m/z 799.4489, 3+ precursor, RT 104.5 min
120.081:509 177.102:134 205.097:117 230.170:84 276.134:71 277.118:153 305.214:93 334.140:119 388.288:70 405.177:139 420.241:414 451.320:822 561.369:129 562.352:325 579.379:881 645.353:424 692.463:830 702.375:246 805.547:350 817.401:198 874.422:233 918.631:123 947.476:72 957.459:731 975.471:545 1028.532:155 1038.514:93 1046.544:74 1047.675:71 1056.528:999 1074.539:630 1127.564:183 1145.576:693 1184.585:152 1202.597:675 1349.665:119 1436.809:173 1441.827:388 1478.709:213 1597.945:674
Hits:
- (tmtpro)-DPQGN(deam)GTVAGFELLLQK(tmtpro) (99%)
Molecular formula: C95[13C]14H176N22[15N]4O33
Calculated monoisotopic mass: 2395.3244 Da
Matched intensity: 88%
Bonds covered: 15 of 16
Protein: Growth arrest-specific protein 7 (Gas7, O55148)
Marked peaks:
  120.08 imm. F
  177.10 int(GF-28)
  205.10 int(GF)
  276.13 int(AGF)
  277.12 int(FE)
  305.21 tag ion
  334.14 int(GFE)
  405.18 int(AGFE)
  420.24 b_1
  451.32 y_1
  561.37 y_2-18
  562.35 y_2-17
  579.38 y_2
  645.35 b_3
  692.46 y_3
  702.38 b_4
  805.55 y_4
  817.40 b_5
  874.42 b_6
  918.63 y_5
  947.48 a_7
  957.46 b_7-18
  975.47 b_7
  1046.54 a_8
  1047.68 y_6
  1056.53 b_8-18
  1074.54 b_8
  1127.56 b_9-18
  1145.58 b_9
  1184.59 b_10-18
  1202.60 b_10
  1349.67 b_11
  1478.71 b_12

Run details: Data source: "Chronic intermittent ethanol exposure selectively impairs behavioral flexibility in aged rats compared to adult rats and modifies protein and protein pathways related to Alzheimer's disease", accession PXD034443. Sampled organism(s): Rattus norvegicus. Conditions of this sample: material: hippocampus; time: young adult (8 weeks old at start); tmt mix: ethanol gavage and water gavage rats; fraction: 4. For digestion, trypsin was used. Acquisition instrument: Q Exactive HF.